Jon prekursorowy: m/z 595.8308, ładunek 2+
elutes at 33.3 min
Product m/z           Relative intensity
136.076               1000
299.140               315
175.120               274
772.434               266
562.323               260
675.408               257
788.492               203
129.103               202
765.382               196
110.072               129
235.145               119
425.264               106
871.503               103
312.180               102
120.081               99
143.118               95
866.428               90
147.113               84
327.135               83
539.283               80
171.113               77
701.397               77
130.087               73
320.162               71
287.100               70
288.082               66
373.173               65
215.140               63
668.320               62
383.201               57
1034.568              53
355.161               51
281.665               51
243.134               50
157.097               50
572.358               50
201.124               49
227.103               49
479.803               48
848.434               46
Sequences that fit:
- GVYVAEQGLVR	99%
Molecular formula: C53H87N15O16; Precursor error: +1.3 ppm; Bond coverage: 6 of 10; Neutral mass: 1189.647 Da; Stretches of unproven order: G1-V2, Q7-V10
Assigned peaks:
a2 129.103
Imm-Y 136.076
int VA-28 143.118
b2 157.097
int VA 171.113
y1 175.120
b3 320.162
y5 572.358
y6 701.397
y7 772.434
y8 871.503
y9 1034.568

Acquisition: Enzymatic digestion was performed using trypsin. Fragmentation was carried out by HCD.